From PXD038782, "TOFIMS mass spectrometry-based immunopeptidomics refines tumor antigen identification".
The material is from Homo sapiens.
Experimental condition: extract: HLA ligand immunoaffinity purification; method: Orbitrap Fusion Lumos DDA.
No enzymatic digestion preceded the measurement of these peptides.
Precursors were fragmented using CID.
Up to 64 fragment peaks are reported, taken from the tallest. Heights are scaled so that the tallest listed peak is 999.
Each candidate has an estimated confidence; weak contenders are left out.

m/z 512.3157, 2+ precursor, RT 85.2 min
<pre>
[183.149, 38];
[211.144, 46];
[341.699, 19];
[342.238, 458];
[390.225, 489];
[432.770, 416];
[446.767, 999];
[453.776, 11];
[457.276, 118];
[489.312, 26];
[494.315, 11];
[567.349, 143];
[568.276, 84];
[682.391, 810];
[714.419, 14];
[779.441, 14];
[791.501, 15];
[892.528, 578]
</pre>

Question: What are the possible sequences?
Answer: VPIFPQPLI, confident

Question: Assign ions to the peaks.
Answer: 183.149 internal-PI-28, 211.144 internal-PI, 342.238 y3, 457.276 b4, 567.349 y5, 682.391 b6, 714.419 y6, 779.441 b7, 892.528 b8

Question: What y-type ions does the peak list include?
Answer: y3, y5 and y6.

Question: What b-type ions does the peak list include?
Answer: b4, b6, b7 and b8.

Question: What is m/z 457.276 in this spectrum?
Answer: The peak at m/z 457.276 is the ion b4, which here means the first 4 residues (VPIF), charge 1+.

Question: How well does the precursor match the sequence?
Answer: Using the theoretical m/z of 512.3155, one obtains an error of +0.4 ppm.